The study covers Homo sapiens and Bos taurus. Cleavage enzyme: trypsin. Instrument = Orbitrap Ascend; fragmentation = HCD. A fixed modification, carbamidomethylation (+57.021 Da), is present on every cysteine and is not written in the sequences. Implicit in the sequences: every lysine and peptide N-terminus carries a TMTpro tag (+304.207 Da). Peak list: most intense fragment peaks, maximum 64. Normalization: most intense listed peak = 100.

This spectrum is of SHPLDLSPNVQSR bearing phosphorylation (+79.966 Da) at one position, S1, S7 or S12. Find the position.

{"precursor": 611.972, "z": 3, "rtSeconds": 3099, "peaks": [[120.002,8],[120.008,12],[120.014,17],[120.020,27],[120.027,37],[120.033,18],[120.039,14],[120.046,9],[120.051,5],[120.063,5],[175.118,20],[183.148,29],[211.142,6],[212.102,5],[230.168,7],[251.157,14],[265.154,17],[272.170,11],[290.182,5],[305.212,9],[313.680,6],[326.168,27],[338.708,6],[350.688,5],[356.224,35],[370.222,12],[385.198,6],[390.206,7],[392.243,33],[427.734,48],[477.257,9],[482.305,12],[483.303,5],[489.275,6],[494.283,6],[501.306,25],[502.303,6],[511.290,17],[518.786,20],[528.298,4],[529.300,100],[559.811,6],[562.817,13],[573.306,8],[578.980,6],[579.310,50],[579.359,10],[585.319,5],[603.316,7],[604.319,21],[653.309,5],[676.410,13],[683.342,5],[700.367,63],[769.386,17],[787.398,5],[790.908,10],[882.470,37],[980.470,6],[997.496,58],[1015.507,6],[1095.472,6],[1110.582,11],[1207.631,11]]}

S7 carries the modification: SHPLDLS[Phospho]PNVQSR. Ion evidence (y(3) at 390.206, y(5) at 603.316 and y(6) at 700.367) fits S7, not S12. A modification at S7 accounts for b(1) at 392.243, b(5)^2+ at 427.734 and b(2) at 529.300, whereas one at S1 does not.

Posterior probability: 99%
Peak annotations:
175.118  y(1)
390.206  y(3)
489.275  y(4)
603.316  y(5)
700.367  y(6)
350.688  y(6)^2+
1095.472  y(9)
653.309  y(11)^2+
392.243  b(1)
529.300  b(2)
265.154  b(2)^2+
313.680  b(3)^2+
370.222  b(4)^2+
427.734  b(5)^2+
683.342  y(6)-17
769.386  y(7)-98
385.198  y(7)-98^2+
882.470  y(8)-98
997.496  y(9)-98
1110.582  y(10)-98
1207.631  y(11)-98
604.319  y(11)-98^2+
511.290  b(2)-18
518.786  b(7)-98^2+
501.306  a(2)
579.310  precursor-98^3+
183.148  int. PL-28
211.142  int. PL
212.102  int. PN
326.168  int. PLD
305.212  whole tag